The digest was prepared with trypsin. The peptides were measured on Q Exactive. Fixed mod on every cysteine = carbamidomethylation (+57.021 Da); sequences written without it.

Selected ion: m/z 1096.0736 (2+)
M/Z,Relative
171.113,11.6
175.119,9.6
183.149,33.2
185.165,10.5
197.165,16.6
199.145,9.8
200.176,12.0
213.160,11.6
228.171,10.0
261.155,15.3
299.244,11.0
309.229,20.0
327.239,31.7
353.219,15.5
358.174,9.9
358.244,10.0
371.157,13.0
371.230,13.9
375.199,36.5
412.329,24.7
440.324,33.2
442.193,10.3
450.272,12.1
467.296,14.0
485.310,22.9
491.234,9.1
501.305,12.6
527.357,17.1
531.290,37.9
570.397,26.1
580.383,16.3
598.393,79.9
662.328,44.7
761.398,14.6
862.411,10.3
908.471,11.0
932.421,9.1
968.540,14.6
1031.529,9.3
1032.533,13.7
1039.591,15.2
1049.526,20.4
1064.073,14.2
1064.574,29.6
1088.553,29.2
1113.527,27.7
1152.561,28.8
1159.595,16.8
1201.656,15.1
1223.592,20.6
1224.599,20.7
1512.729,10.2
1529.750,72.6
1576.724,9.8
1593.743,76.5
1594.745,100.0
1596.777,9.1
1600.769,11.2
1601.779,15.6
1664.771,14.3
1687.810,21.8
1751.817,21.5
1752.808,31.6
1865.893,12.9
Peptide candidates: {"KVVISAPSADAPM(+15.99)FVMGVNNK": 0.99}
Mods: oxidation on M13
Formula: C96H159N25O29S2
Calculated mass: 2190.1177 Da
Error: +6.8 ppm
Share of listed intensity explained: 77%
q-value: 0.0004
Peak identities:
ion	m/z
y2	261.155
y3	375.199
y5	531.290
y6	662.328
y7	761.398
y8	908.471
y10	1152.561
y11	1223.592
y15	1593.743
y16	1664.771
y17	1751.817
b2	228.171
b3	327.239
b4	440.324
b5	527.357
b6	598.393
b10	968.540
b11	1039.591
y3-NH3	358.174
y10-CH4SO	1088.553
y11-CH4SO	1159.595
y15-CH4SO	1529.750
y15-NH3	1576.724
y17-CH4SO	1687.810
b3-H2O	309.229
b6-H2O	580.383
a2	200.176
a3	299.244
a4	412.329
a6	570.397
precursor-CH4SO^2	1064.073
internal VI-CO	185.165
internal VV	199.145
internal VI	213.160
internal PSAD	371.157
internal VISA	371.230
internal PSADA	442.193
internal PM(+15.99)FV	491.234
precursor-CH4SO^2 13C	1064.574
y11 13C	1224.599
y15 13C	1594.745
y17 13C	1752.808